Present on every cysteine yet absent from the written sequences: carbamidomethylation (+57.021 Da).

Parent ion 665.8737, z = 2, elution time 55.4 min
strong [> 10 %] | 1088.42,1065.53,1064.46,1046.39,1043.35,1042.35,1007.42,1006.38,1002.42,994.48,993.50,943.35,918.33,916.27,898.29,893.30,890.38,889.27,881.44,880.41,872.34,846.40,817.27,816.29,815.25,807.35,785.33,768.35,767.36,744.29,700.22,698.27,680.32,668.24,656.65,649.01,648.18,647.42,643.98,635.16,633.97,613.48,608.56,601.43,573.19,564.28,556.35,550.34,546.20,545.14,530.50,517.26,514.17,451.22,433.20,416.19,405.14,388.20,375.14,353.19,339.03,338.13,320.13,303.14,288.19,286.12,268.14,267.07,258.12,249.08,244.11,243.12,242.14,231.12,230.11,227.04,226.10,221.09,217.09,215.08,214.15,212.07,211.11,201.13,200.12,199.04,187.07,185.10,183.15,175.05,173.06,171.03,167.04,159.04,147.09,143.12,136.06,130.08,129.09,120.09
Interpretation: EHALLSYTLGVK
Estimated confidence: very high
Modifications: none | Matched intensity: 40% | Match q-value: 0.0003 | Observed mass: 1329.733 Da | Order not shown by the fragments: G10-V11
Annotation:
mz,ion
147.09,y1
303.14,y3
416.19,y4
517.26,y5
680.32,y6
767.36,y7
880.41,y8
993.50,y9
1064.46,y10
601.43,y11++
267.07,b2
338.13,b3
451.22,b4
564.28,b5
129.09,y1-H2O
286.12,y3-NH3
249.08,b2-H2O
320.13,b3-H2O
433.20,b4-H2O
656.65,precursor-H2O++
136.06,imm(Y)
768.35,y7 13C
881.44,y8 13C
994.48,y9 13C
1065.53,y10 13C

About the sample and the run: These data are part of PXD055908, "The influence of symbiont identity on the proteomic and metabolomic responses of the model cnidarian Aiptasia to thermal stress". organism=Exaiptasia diaphana. Conditions of this sample: material: host tissue fraction (symbionts removed). Enzyme used for proteolysis: trypsin. MS instrument: Orbitrap Fusion Lumos | fragmentation: HCD. Fragment m/z values are accurate only to about 0.5.